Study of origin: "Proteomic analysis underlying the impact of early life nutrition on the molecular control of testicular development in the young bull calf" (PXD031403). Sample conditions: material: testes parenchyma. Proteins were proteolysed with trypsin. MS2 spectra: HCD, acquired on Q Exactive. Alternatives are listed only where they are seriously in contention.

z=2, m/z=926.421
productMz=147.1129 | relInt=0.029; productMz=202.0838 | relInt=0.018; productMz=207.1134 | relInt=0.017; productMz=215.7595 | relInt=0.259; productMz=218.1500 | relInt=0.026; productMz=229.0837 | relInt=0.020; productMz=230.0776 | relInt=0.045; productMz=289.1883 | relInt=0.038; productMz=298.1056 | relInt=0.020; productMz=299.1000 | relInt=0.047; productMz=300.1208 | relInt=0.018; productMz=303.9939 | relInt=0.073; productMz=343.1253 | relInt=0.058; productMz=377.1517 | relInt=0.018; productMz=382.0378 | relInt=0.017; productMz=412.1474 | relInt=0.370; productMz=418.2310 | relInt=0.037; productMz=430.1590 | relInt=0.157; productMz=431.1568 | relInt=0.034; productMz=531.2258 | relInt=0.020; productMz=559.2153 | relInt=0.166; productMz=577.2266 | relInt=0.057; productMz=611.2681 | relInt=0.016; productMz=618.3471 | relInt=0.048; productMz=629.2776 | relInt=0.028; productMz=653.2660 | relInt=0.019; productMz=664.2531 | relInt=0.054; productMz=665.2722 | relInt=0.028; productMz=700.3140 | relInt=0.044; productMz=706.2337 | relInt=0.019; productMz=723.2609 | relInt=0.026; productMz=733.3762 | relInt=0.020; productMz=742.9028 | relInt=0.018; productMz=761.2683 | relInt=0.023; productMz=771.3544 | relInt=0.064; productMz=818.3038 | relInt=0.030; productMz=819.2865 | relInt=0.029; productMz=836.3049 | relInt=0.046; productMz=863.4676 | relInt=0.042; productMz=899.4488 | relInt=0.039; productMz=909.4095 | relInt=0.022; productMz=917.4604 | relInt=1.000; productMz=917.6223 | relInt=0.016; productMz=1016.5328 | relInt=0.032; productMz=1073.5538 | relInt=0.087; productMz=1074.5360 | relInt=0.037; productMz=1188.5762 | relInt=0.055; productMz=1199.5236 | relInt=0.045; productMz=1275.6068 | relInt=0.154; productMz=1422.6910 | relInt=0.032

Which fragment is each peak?
147.1129,y1 +K
218.1500,y2 +A
289.1883,y3 +A
418.2310,y4 +E
618.3471,y6 +SL
733.3762,y7 +D
917.4604,y9 +PS
1016.5328,y10 +V
1073.5538,y11 +G
1188.5762,y12 +D
1275.6068,y13 +S
1422.6910,y14 +F
229.0837,b2 +[+42.0106]-AD
343.1253,b3 +N
430.1590,b4 +S
577.2266,b5 +F
664.2531,b6 +S
836.3049,b8 +DG
899.4488,y9-H2O
412.1474,b4-H2O
559.2153,b5-H2O
761.2683,b7-H2O
818.3038,b8-H2O
819.2865,b8-NH3
202.0838,internal NS
230.0776,internal DN
300.1208,internal PSD
629.2776,internal PSDSLE

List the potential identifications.
[+42.0106]-ADNSFSDGVPSDSLEAAK
Est. probability: 0.90

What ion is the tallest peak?
The peak at m/z 917.4604 comes from y9, that is, the last 9 residues (PSDSLEAAK), charge 1+.